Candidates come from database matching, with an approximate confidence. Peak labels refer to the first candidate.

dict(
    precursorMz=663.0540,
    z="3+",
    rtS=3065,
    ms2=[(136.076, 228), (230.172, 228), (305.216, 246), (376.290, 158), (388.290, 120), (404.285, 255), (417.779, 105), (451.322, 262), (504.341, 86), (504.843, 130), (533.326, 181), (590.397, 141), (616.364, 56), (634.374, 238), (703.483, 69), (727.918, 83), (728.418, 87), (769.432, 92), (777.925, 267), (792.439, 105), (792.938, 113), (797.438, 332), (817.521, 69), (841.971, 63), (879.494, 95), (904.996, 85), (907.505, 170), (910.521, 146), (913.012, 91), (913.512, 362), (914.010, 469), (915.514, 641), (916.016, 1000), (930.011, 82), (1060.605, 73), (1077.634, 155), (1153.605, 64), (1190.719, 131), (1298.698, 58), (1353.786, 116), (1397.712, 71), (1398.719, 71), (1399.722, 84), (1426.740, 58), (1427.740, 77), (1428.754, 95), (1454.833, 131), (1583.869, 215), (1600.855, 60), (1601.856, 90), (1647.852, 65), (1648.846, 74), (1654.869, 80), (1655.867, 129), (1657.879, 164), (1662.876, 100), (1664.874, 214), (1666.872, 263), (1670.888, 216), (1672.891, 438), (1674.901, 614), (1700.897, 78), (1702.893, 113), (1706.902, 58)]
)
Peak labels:
- immonium Y, 136.076
- tag ion, 305.216
- a1, 376.290
- b1, 404.285
- y4++, 417.779
- y1, 451.322
- b2, 533.326
- y2-NH3, 590.397
- b3-H2O, 616.364
- b3, 634.374
- y3-NH3, 703.483
- y9++, 727.918
- y9++ isotope, 728.418
- y10++, 792.439
- y10++ isotope, 792.938
- b4, 797.438
- y4-NH3, 817.521
- b5, 910.521
- y6-NH3, 1060.605
- y6, 1077.634
- b7, 1153.605
- y7, 1190.719
- y8, 1353.786
- y9, 1454.833
- y10, 1583.869
Candidate peptides:
- [TMTpro]-VETYLNENLRK[TMTpro], probability 99%
PTMs: a TMTpro tag on the N-terminus and a TMTpro tag on K11 | Monoisotopic mass: 1986.1395 Da | Precursor error: +0.3 ppm | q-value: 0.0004 | Protein match: Structural maintenance of chromosomes protein 3 (SMC3, Q9UQE7) | Position in protein: 828-838 | Order taken from the database: N6-E7, N8-R10

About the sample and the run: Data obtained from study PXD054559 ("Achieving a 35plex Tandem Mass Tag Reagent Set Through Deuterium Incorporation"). The sample derives from Homo sapiens. Experimental condition: material: cells. Cleavage enzyme: trypsin. Which fragmentation method? HCD.